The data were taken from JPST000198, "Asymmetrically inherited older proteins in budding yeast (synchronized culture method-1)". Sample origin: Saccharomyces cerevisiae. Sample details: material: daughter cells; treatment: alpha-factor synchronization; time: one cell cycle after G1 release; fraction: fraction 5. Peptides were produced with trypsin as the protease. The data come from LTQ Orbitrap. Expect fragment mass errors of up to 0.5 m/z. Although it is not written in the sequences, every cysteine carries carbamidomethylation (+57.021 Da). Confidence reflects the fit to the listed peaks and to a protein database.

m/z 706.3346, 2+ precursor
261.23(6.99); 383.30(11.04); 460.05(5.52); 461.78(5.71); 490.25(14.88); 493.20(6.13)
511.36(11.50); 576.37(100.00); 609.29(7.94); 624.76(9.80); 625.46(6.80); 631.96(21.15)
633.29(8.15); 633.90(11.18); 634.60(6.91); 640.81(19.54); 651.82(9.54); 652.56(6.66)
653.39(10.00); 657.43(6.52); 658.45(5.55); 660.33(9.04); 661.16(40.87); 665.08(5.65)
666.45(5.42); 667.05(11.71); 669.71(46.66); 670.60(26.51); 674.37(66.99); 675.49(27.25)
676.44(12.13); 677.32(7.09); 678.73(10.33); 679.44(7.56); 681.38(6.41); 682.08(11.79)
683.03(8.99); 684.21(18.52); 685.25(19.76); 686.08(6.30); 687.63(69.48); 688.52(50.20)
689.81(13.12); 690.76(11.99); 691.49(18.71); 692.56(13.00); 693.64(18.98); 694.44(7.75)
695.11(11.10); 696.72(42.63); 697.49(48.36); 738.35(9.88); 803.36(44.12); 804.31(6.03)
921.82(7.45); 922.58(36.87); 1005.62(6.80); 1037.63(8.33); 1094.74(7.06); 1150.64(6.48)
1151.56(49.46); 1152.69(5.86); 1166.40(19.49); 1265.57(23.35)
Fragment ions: 922.58 (y7), 461.78 (y7²⁺), 1037.63 (y8), 1094.74 (y9), 1151.56 (y10), 576.37 (y10²⁺), 640.81 (y11²⁺), 261.23 (b2), 490.25 (b5), 1005.62 (b9-H2O), 697.49 (precursor-H2O²⁺), 1152.69 (y10+i)
Top hit: MEGGDLEYQHVK[+6.0201] (0.55); alternatively something unlisted (0.45)
Precursor neutral mass: 1410.655 Da